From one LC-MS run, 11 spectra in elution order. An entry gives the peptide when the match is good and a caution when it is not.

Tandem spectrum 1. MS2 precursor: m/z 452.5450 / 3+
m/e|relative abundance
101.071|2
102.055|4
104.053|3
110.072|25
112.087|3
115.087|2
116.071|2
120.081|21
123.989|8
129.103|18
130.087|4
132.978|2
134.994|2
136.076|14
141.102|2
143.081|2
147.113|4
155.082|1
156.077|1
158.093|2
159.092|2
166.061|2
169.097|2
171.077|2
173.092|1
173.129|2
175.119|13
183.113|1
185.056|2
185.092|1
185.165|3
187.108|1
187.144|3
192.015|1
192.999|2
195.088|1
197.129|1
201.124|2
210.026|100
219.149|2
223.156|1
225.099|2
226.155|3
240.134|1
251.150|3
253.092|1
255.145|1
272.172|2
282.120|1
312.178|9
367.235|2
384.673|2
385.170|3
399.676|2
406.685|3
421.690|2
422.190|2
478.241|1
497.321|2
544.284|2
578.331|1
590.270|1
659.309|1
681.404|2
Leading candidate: KGSMTGGFYDHR
Chance of being right: 0.90
Chemical formula: C58H86N18O18S; Calculated mass: 1354.6088 Da; Bond coverage: 3 of 11
Identified fragments:
110.072,imm. H
120.081,imm. F
136.076,imm. Y
175.119,y1
312.178,y2
112.087,imm. R-NH3
104.053,imm. M
158.093,y1-NH3
169.097,b2-NH3
255.145,b3-H2O
590.270,y4

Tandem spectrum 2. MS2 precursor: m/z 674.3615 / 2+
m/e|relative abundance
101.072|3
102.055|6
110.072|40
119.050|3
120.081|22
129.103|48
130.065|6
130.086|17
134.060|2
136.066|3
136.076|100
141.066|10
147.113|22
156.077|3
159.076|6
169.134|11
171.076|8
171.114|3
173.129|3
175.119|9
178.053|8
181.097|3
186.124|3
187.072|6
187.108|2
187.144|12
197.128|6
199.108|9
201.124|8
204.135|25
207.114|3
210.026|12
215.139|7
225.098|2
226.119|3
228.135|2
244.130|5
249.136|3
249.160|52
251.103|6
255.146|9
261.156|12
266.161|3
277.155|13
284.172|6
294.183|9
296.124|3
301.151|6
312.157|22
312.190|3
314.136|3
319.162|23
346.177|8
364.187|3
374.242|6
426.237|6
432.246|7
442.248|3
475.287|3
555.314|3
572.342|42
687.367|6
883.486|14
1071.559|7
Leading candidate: IYSTPVDPTLNK
Chance of being right: 0.99
Chemical formula: C61H98N14O20; Calculated mass: 1346.7082 Da; Bond coverage: 9 of 11
Identified fragments:
136.076,imm. Y
249.160,a2
129.103,y1-H2O
572.342,y5
312.157,PVD internal
147.113,y1
130.086,y1-NH3
883.486,y8
277.155,b2
261.156,y2
187.144,TL-CO internal
169.134,PV-CO internal
294.183,PTL-H2O internal
199.108,TP internal
346.177,b3-H2O
215.139,TL internal
1071.559,y10
197.128,PV internal
426.237,PTLN internal
251.103,YS internal
687.367,y6
374.242,y3
244.130,y2-NH3
555.314,y5-NH3
442.248,y8++
312.190,PTL internal
296.124,DPT-H2O internal
314.136,DPT internal
364.187,b3
181.097,TP-H2O internal
171.114,TP-CO internal
475.287,y4
228.135,LN internal

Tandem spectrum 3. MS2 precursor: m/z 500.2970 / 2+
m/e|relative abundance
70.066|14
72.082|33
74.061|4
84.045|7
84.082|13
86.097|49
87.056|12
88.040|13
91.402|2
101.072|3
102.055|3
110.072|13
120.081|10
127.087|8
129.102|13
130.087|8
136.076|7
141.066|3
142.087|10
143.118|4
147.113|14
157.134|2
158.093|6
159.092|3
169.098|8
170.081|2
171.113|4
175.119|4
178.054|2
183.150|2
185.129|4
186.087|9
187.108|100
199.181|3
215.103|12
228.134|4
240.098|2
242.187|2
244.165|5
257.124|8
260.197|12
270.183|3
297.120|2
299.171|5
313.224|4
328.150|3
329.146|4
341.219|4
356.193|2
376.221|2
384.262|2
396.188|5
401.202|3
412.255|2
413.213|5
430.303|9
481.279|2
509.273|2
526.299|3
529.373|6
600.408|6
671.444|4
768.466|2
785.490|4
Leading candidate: DVNAAVGIIK
Chance of being right: 0.99
Chemical formula: C44H78N12O14; Calculated mass: 998.5760 Da; Bond coverage: 7 of 9
Identified fragments:
187.108,a2
86.097,imm. L/I
72.082,imm. V
147.113,y1
129.102,y1-H2O
88.040,a1
84.082,imm. K-NH3
215.103,b2
260.197,y2
87.056,imm. N
430.303,y4
186.087,NA internal
257.124,NAA internal
130.087,y1-NH3
600.408,y6
158.093,NA-CO internal
529.373,y5
299.171,AAVG internal
228.134,AVG internal
143.118,AV-CO internal
785.490,y8
329.146,b3
171.113,AV internal
341.219,AVGI internal
671.444,y7
270.183,VGI internal
242.187,y2-H2O
356.193,VNAA internal
768.466,y8-NH3

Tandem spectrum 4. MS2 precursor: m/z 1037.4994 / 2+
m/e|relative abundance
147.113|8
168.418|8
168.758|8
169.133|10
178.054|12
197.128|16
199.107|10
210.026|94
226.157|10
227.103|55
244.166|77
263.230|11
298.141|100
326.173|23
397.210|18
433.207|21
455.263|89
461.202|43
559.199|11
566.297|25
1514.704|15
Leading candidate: VPEAYLQNGNFEEQPNPK
Chance of being right: 0.90
Chemical formula: C92H136N24O31; Calculated mass: 2072.9803 Da; Bond coverage: 6 of 17
Identified fragments:
298.141,PEA internal
455.263,y4
244.166,y2
227.103,PE internal
461.202,PEAY internal
566.297,y5-NH3
326.173,b3
397.210,b4
197.128,b2
199.107,PE-CO internal
169.133,a2
226.157,y2-H2O
147.113,y1

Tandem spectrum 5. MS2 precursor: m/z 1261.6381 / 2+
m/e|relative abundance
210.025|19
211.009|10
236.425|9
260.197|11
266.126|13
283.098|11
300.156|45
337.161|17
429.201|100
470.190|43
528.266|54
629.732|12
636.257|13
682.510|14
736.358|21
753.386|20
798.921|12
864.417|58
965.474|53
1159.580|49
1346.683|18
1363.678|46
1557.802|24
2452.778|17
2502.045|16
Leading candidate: [Acetyl]-ASVEVAHQTPTTVPENETTEVIK
Chance of being right: 0.90
Chemical formula: C108H176N28O41; Calculated mass: 2521.2548 Da; Bond coverage: 8 of 22; Protein: Uncharacterized protein (LOC100783793, C6TAU4); Species: Glycine max
Identified fragments:
429.201,b4
864.417,b8
528.266,b5
965.474,b9
1159.580,y10
1363.678,b13
300.156,b3
470.190,PENE internal
1557.802,y14
736.358,b7
1346.683,b13-NH3
337.161,AHQ internal
266.126,HQ internal
260.197,y2

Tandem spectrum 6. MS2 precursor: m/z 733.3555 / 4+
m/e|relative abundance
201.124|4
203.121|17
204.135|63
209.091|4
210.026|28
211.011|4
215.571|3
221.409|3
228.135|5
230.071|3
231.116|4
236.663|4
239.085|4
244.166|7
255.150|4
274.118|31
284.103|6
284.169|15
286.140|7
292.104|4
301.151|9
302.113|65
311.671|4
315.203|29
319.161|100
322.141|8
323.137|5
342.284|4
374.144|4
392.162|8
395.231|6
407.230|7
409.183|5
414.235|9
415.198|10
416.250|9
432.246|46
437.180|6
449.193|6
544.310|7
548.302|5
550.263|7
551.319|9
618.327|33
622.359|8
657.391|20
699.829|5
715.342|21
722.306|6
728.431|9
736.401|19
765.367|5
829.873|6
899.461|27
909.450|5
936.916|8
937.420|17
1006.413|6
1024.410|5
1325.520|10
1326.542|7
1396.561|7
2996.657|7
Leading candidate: LSAYLPKEDDHEMEVDAATSAIQTPAK
Chance of being right: 0.90
Chemical formula: C126H200N32O46S; Calculated mass: 2929.4015 Da; Bond coverage: 10 of 26; Protein: PCI domain-containing protein (LOC100787034, I1JT00); Species: Glycine max
Identified fragments:
315.203,y3
657.391,y6
937.420,b16++ isotope
416.250,y4
728.431,y7
936.916,b16++
244.166,a3
544.310,y5
829.873,b14++
699.829,b12++
548.302,b5
201.124,b2

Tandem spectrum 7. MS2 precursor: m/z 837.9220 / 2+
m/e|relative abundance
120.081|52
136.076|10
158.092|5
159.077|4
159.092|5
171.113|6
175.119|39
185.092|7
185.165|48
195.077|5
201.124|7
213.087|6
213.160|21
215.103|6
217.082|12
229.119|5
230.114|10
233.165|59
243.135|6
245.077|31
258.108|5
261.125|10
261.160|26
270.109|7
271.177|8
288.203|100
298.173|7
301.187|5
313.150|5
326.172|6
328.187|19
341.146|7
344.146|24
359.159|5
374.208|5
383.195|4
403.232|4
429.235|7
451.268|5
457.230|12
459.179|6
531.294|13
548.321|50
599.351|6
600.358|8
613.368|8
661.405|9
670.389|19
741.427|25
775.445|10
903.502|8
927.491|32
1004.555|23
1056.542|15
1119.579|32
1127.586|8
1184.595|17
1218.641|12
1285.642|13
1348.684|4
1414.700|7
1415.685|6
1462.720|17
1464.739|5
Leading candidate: FLETGAEGEAGPLDLR
Chance of being right: 0.99
Chemical formula: C73H115N19O26; Calculated mass: 1673.8261 Da; Bond coverage: 11 of 15
Identified fragments:
288.203,y2
233.165,a2
120.081,imm. F
175.119,y1
927.491,y9
261.160,b2
741.427,y7
670.389,y6
1184.595,y12
1056.542,y10
1285.642,y13
230.114,TGA internal
271.177,y2-NH3
613.368,y5
201.124,LD-CO internal
243.135,LE internal
326.172,PLD internal
359.159,ETGA internal
229.119,LD internal
258.108,GAE internal
158.092,y1-NH3
403.232,y3
383.195,GPLD internal
159.077,TG internal
Likely interfering peptide: LVDEVDTQNLPYIR (2+, m/z 837.94): b2 213.160, b3 328.187, y3 451.268, b4 457.230, y4 548.321, y5 661.405, y6 775.445, y7 903.502, y8 1004.555, y9 1119.579, y12 1462.720

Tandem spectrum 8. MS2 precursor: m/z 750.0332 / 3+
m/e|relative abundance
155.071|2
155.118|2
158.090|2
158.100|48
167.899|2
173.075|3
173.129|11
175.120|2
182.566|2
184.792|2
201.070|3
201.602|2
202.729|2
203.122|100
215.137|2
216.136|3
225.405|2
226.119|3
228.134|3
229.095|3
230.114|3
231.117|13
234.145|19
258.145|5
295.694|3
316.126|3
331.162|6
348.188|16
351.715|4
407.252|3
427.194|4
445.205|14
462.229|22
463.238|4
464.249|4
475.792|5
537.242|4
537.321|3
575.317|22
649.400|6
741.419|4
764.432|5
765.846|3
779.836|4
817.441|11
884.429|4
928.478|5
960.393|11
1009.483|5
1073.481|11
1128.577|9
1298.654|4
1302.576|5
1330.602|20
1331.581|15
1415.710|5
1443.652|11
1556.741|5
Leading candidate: MVSDDEDRELLQEIINNSK
Chance of being right: 0.90
Chemical formula: C92H154N26O37S; Calculated mass: 2247.0689 Da; Bond coverage: 6 of 18; Protein: 26S proteasome non-ATPase regulatory subunit 2 homolog (LOC100777078, I1LS70); Species: Glycine max
Identified fragments:
203.122,a2
462.229,y4
575.317,y5
234.145,y2
348.188,y3
445.205,y4-NH3
231.117,b2
817.441,y7
331.162,y3-NH3
1009.483,y17++
928.478,y8-NH3
464.249,y8-H2O++
216.136,y2-H2O
228.134,IN internal
316.126,NNS internal
229.095,NN internal

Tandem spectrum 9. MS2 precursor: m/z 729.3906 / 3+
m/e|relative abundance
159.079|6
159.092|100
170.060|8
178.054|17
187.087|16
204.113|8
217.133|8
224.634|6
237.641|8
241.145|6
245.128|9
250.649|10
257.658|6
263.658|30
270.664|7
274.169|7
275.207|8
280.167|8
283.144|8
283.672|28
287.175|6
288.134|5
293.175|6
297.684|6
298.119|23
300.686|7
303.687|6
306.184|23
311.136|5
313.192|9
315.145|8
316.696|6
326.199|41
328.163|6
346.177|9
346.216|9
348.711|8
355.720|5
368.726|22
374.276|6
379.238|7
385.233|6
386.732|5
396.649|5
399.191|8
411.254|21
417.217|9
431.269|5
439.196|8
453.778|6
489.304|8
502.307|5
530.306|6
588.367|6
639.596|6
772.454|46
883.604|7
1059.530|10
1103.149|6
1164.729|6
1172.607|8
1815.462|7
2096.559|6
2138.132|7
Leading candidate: GLWQPFTALLGDDPSVDVKK
Chance of being right: 0.90
Chemical formula: C101H156N24O30; Calculated mass: 2185.1419 Da; Bond coverage: 7 of 19
Identified fragments:
159.092,imm. W
772.454,y7
1059.530,y10
346.177,PFT internal
489.304,y4
275.207,y2
1172.607,y11
374.276,y3
328.163,PFT-H2O internal
588.367,y5
386.732,y7++

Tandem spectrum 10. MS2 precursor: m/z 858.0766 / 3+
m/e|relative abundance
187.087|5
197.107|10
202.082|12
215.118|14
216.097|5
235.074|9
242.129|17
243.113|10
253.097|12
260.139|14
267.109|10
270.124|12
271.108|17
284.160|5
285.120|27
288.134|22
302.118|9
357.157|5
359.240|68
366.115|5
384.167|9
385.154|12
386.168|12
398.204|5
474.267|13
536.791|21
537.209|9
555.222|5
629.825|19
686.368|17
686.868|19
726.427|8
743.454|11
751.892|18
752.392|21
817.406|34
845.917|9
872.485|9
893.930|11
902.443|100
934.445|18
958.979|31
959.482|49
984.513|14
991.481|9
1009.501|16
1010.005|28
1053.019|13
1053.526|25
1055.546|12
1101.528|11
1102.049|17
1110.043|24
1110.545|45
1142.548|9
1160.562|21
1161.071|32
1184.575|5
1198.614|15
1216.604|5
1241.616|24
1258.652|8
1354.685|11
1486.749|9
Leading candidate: WTNSTISM[Oxidation]MMLGEAEMIRDIAR
Chance of being right: 0.20
Lower-ranked matches: WTNSTISMM[Oxidation]MLGEAEMIRDIAR (0.15); WTNSTISMMM[Oxidation]LGEAEMIRDIAR (0.15); WTNSTISMMMLGEAEM[Oxidation]IRDIAR (0.10)
Positional isomers that this scan does not fully resolve.
Identified fragments (first sequence):
359.240,y3
288.134,b2
260.139,a2
474.267,y4
270.124,b2-H2O
385.154,b3-NH3
743.454,y6
384.167,b3-H2O
1486.749,y13-H2O
726.427,y6-NH3
1184.575,y21-H2O++

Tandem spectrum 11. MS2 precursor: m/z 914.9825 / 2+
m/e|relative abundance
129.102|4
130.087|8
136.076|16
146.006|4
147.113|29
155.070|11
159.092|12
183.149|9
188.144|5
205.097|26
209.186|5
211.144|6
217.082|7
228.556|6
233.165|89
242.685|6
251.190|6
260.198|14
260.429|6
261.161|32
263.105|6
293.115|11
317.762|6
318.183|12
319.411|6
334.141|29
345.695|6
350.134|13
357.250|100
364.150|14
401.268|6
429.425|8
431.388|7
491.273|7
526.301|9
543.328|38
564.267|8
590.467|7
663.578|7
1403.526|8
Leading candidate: IFGEYSLTDFIWPLK
Chance of being right: 0.90
Chemical formula: C91H129N17O23; Calculated mass: 1827.9447 Da; Bond coverage: 6 of 14
Identified fragments:
357.250,y3
233.165,a2
543.328,y4
261.161,b2
334.141,FGE internal
147.113,y1
205.097,FG internal
136.076,imm. Y
364.150,TDF internal
260.198,y2
350.134,GEY internal
159.092,imm. W
318.183,b3
293.115,EY internal
183.149,PL-CO internal
526.301,y4-NH3
130.087,y1-NH3
217.082,TD internal
211.144,PL internal
263.105,DF internal
129.102,y1-H2O

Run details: Derived from Glycine max. The study looks for proteins that associate with soybean isoflavone synthase 2 (GmIFS2) in stems infected with Sclerotinia sclerotiorum, to characterise the isoflavonoid metabolon linked to glyceollin biosynthesis. GmIFS2-YFP transgenic plants were pulled down with anti-GFP beads and compared with wild-type extracts spiked with recombinant YFP, with three biological replicates per group. Sample conditions: strain: Williams 82; material: stem; genotype: GmIFS2-YFP transgenic; treatment: Sclerotinia sclerotiorum infection; extract: anti-GFP co-immunoprecipitation. Enzyme used for proteolysis: trypsin. Instrument | Q Exactive.